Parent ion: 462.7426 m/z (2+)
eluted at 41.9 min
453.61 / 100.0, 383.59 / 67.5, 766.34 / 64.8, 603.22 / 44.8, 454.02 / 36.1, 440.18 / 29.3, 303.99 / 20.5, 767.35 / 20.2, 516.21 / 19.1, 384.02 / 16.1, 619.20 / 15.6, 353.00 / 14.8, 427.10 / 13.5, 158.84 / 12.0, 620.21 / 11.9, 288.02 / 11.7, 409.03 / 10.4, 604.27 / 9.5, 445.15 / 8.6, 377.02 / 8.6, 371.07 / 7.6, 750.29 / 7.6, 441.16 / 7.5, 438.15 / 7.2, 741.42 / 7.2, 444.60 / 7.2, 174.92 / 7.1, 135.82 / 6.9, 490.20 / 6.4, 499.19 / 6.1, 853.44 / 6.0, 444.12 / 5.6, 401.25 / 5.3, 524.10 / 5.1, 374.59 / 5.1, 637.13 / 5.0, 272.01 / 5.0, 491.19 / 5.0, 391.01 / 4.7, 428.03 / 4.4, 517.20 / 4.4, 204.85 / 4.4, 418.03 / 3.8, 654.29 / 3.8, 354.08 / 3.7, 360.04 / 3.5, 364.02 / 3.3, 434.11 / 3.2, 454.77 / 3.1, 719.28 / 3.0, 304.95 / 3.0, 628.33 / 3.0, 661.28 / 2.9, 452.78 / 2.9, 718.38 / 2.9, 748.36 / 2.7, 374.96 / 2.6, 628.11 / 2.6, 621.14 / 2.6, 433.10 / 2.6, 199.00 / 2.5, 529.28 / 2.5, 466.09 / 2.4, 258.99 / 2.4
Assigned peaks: 174.92: y1, 288.02: y2, 401.25: y3, 516.21: y4, 603.22: y5, 766.34: y6, 383.59: y6²⁺, 427.10: y7²⁺, 158.84: b2, 409.03: b4, 524.10: b5, 637.13: b6, 750.29: b7, 499.19: y4-NH3, 748.36: y6-H2O, 303.99: b3-H2O, 391.01: b4-H2O, 619.20: b6-H2O, 453.61: parent-H2O²⁺, 517.20: y4 isotope, 604.27: y5 isotope, 767.35: y6 isotope
Proposed sequence: ASYSDLIR
Probability: 0.99
Modified residues: none; Theoretical neutral mass: 923.4712 Da; Share of listed intensity explained: 63%; Bonds covered: 7 of 7; Neutral mass: 923.471 Da; Residues the ladder does not order: none

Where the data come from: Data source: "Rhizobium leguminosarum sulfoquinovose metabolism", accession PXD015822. Sampled organism(s): Rhizobium cf. leguminosarum. Whole-cell lysates in SDS buffer, acetone precipitation, urea/thiourea resuspension, TCEP reduction, chloroacetamide alkylation, overnight trypsin digestion, C18 StageTip cleanup; label-free DDA on LTQ Orbitrap Elite. The digest was prepared with trypsin. The instrument in this experiment was LTQ Orbitrap Elite; ions were fragmented by CID. Expect fragment mass errors of up to 0.5 m/z.